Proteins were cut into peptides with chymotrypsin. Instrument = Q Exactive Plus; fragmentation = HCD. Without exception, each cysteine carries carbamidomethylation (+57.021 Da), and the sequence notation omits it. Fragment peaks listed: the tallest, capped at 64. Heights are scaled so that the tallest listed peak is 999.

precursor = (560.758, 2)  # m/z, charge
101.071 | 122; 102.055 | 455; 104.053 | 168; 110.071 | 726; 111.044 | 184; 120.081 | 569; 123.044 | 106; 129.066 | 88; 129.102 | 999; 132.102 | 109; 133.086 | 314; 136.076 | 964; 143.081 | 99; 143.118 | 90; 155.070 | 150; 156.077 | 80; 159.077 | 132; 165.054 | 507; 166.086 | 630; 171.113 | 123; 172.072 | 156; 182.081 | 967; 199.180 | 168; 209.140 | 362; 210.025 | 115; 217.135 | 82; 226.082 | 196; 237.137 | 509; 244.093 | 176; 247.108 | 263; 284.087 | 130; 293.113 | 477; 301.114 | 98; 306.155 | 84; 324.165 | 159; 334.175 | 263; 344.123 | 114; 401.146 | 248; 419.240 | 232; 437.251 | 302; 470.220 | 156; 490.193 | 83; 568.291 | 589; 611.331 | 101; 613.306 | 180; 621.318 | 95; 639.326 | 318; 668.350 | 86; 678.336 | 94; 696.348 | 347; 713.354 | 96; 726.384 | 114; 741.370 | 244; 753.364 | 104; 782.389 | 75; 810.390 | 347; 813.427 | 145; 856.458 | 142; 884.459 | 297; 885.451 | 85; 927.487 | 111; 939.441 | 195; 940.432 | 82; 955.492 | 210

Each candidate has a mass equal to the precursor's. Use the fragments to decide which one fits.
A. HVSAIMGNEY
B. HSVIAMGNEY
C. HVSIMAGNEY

C.

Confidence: 99%
Peak assignments: 101.071: internal AG-CO | 102.055: E immonium | 104.053: M immonium | 110.071: H immonium | 129.066: internal AG | 136.076: Y immonium | 172.072: internal GN | 182.081: y1 | 209.140: a2 | 226.082: internal NE-H2O | 237.137: b2 | 244.093: internal NE | 293.113: y2-H2O | 301.114: internal GNE | 306.155: b3-H2O | 324.165: b3 | 419.240: b4-H2O | 437.251: b4 | 470.220: b9++ | 568.291: b5 | 611.331: a6 | 621.318: b6-H2O | 639.326: b6 | 668.350: a7 | 678.336: b7-H2O | 696.348: b7 | 810.390: b8 | 939.441: b9